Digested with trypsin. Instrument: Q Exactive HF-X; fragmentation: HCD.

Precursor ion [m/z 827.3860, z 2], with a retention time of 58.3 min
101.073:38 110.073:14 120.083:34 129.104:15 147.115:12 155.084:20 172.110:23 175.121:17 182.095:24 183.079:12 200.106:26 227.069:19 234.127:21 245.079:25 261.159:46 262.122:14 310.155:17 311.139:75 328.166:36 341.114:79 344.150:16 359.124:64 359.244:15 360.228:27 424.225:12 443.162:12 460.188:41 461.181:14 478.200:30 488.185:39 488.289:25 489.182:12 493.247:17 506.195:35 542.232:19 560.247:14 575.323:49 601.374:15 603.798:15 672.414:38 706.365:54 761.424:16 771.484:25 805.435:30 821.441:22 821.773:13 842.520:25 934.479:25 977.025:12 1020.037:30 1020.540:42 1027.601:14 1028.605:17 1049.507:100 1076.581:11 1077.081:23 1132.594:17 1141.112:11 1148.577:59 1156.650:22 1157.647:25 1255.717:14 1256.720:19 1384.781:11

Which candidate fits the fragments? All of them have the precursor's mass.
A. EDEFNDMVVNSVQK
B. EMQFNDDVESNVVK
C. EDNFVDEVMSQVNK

Final answer: C, EDNFVDEVMSQVNK. b and y ions that find a matching peak: 3 for A, 1 for B and 13 for C.

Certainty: firm, 99%
Explained peaks:
- y1, 147.115
- y2, 261.159
- y3, 360.228
- y4, 488.289
- y5, 575.323
- y6, 706.365
- y7, 805.435
- y8, 934.479
- y9, 1049.507
- y10, 1148.577
- b2, 245.079
- b3, 359.124
- b4, 506.195
- y1-H2O, 129.104
- b2-H2O, 227.069
- b3-H2O, 341.114
- b4-H2O, 488.185
- a4, 478.200
- int NF-CO, 234.127
- int NF, 262.122
- int VDE, 344.150
- immonium Q, 101.073
- immonium F, 120.083